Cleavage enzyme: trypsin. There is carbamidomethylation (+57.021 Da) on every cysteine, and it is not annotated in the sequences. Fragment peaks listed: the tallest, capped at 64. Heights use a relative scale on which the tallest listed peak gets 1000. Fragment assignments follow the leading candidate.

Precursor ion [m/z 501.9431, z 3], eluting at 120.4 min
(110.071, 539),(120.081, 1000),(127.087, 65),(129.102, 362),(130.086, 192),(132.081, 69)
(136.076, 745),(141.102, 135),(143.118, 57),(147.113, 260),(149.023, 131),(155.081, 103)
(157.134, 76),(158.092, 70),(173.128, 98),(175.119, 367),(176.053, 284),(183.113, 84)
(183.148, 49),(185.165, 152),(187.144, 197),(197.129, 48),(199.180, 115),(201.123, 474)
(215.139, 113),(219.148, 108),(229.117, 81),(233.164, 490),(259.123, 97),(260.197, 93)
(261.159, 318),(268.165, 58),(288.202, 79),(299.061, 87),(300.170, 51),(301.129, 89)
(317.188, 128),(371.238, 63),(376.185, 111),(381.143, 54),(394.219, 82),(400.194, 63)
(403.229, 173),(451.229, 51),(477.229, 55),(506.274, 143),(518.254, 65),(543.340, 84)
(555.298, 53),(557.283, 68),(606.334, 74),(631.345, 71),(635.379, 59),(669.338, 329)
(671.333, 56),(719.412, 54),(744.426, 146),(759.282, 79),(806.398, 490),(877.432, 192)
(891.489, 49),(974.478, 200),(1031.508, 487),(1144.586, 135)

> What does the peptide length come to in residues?
It has 13 residues.

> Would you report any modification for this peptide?
Modifications to report: none.

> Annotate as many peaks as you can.
y1 +R = 175.119, y2 +L = 288.202, y4 +MS = 506.274, y5 +Y = 669.338, y6 +H = 806.398, y7 +A = 877.432, y8 +P = 974.478, y9 +G = 1031.508, y10 +L = 1144.586, b2 +IF = 261.159, y1-NH3 = 158.092, a2 = 233.164, internal GP-CO = 127.087, internal GP = 155.081, internal SL-CO = 173.128, internal SL-H2O = 183.113, internal SL = 201.123, internal LGP = 268.165, internal HY = 301.129, imm H = 110.071, imm F = 120.081, imm Y = 136.076

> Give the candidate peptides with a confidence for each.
{"IFVLGPAHYMSLR": "very high, 99%"}

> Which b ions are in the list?
b2.

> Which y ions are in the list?
y1, y2, y4, y5, y6, y7, y8, y9 and y10.